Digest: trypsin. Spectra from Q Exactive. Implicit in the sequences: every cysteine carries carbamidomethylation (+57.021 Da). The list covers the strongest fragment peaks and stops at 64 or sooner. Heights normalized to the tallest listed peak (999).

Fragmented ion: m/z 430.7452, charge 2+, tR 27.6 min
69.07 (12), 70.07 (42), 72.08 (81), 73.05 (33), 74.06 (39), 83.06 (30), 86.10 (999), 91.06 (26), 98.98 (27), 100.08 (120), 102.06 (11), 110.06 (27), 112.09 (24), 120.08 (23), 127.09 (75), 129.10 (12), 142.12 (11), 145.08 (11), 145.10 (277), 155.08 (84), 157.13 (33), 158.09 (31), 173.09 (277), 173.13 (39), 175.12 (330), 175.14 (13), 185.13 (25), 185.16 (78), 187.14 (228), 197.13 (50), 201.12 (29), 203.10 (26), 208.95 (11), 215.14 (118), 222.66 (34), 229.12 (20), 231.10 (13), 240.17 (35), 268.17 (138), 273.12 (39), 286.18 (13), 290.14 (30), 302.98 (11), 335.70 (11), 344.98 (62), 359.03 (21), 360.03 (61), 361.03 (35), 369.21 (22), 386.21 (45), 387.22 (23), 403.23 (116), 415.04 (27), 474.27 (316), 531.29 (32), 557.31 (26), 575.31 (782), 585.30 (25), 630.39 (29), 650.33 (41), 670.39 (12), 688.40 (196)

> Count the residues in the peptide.
It contains 8 residues.

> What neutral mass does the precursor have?
Neutral mass = 2 × (m/z − 1.00728) = 859.476 Da.

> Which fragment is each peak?
* 175.12 = y(1)
* 290.14 = y(2)
* 403.23 = y(3)
* 474.27 = y(4)
* 575.31 = y(5)
* 688.40 = y(6)
* 173.09 = b(2)
* 286.18 = b(3)
* 387.22 = b(4)
* 158.09 = y(1)-NH3
* 273.12 = y(2)-NH3
* 557.31 = y(5)-H2O
* 670.39 = y(6)-H2O
* 335.70 = y(6)-H2O²⁺
* 155.08 = b(2)-H2O
* 268.17 = b(3)-H2O
* 145.10 = a(2)
* 157.13 = internal-AL-CO
* 185.13 = internal-AL
* 187.14 = internal-TI-CO
* 197.13 = internal-TI-H2O
* 201.12 = internal-LD-CO
* 215.14 = internal-TI
* 229.12 = internal-LD
* 74.06 = Imm-T
* 86.10 = Imm-L/I
* 112.09 = Imm-R-NH3

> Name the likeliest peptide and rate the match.
ATITALDR (99%)